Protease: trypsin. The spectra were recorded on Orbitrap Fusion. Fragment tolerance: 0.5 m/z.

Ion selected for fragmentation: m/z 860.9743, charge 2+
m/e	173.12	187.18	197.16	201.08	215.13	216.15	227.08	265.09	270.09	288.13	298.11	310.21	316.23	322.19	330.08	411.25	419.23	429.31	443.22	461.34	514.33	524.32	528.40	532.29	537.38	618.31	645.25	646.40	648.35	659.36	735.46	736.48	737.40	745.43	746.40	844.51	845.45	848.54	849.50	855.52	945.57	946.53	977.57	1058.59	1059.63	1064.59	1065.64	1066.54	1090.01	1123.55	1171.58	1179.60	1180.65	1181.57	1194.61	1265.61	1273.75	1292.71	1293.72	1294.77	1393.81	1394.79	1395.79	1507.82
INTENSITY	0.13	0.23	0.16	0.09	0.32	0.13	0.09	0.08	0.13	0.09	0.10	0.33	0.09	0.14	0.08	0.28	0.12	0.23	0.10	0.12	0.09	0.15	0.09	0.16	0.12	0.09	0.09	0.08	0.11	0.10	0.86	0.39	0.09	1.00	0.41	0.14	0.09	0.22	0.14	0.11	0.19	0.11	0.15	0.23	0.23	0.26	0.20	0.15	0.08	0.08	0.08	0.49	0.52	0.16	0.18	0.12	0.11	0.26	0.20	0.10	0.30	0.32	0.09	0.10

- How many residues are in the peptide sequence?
  The peptide is 16 residues long.

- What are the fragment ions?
  187.18 a2, 197.16 b2-H2O, 215.13 b2, 310.21 b3-H2O, 411.25 b4-H2O, 429.31 b4, 514.33 a5, 537.38 y5, 735.46 y7, 736.48 y7 M+1, 848.54 y8, 849.50 y8 M+1, 855.52 b8-H2O, 977.57 y9, 1064.59 y10, 1179.60 y11, 1292.71 y12, 1293.72 y12 M+1, 1393.81 y13, 1394.79 y13 M+1

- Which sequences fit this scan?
  ITITLDSEIPTGYGLK
Confidence: 0.99

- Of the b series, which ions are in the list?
  b2 and b4.

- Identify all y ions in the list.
  y5, y7, y8, y9, y10, y11, y12 and y13.

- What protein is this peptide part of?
  Shikimate kinase (aroK, A9A232), residues 76 to 91.